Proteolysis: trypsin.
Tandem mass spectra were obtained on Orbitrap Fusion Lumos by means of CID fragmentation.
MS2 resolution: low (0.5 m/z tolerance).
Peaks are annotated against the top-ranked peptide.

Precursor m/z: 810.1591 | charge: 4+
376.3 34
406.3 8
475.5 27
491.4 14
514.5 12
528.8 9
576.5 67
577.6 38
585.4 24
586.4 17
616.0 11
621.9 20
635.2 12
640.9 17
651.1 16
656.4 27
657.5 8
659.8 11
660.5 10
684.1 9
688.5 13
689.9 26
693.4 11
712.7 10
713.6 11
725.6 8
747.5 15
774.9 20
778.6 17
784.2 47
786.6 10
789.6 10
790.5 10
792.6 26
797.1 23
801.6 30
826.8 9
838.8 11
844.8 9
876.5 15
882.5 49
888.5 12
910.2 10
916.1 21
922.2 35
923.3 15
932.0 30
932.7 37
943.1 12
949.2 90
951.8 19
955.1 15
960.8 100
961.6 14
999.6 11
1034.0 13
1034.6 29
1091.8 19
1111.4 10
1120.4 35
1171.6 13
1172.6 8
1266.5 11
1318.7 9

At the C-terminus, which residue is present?
K = lysine.

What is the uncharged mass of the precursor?
First m/z − 1.00728, then × 4: 3236.607 Da.

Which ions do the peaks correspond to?
y1 = 376.3; y2 = 475.5; y3 = 576.5; y12 2+ = 725.6; y14 2+ = 826.8; y16 2+ = 932.0; y17 2+ = 960.8; y18 2+ = 1034.0; y19 2+ = 1091.8; y20 2+ = 1120.4; b3 = 514.5; b4 = 585.4; b5 = 656.4; b6 = 713.6; b9 = 999.6; b11 = 1171.6; b12 = 1318.7; b5 iso1 = 657.5; b11 iso1 = 1172.6

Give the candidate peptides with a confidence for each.
(tmt)-NGLAAGTGQGDFGPNSDGSFHASSSLTVK(tmt) - 99%